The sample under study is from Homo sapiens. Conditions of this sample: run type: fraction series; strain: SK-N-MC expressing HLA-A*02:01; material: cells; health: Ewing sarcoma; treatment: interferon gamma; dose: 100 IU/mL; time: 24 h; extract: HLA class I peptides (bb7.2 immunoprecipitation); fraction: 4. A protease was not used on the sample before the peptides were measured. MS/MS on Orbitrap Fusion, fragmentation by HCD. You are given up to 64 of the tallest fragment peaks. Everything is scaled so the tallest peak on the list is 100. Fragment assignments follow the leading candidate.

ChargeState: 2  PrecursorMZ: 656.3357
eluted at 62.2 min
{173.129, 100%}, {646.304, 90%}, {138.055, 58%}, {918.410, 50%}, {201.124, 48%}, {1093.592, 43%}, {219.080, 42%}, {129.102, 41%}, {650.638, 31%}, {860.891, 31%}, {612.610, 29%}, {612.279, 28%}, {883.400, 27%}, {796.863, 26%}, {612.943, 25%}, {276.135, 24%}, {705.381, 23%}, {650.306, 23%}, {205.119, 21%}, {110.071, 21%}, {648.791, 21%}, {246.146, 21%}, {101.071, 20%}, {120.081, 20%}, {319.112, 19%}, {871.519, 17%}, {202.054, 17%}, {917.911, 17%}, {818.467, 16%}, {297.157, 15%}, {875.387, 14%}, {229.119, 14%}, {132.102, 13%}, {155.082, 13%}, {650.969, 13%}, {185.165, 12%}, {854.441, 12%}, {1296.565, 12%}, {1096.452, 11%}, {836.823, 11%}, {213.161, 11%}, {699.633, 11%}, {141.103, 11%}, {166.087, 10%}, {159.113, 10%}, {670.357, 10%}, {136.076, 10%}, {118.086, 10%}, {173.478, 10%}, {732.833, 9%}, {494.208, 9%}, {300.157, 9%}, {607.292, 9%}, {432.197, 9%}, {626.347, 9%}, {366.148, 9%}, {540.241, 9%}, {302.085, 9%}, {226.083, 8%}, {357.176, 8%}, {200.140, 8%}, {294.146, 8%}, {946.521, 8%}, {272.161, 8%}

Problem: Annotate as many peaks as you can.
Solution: 118.086: y1 | 205.119: y2 | 705.381: y7 | 818.467: y8 | 946.521: y9 | 1093.592: y10 | 219.080: b2 | 366.148: b3 | 494.208: b4 | 607.292: b5 | 155.082: b2-64 | 101.071: immonium Q | 120.081: immonium F

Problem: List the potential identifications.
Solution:
1) AM[+15.9949]FQIKVGSESV (near certain)

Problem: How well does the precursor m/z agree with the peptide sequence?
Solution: The mass error is +2.1 ppm, as the calculated m/z is 656.3343.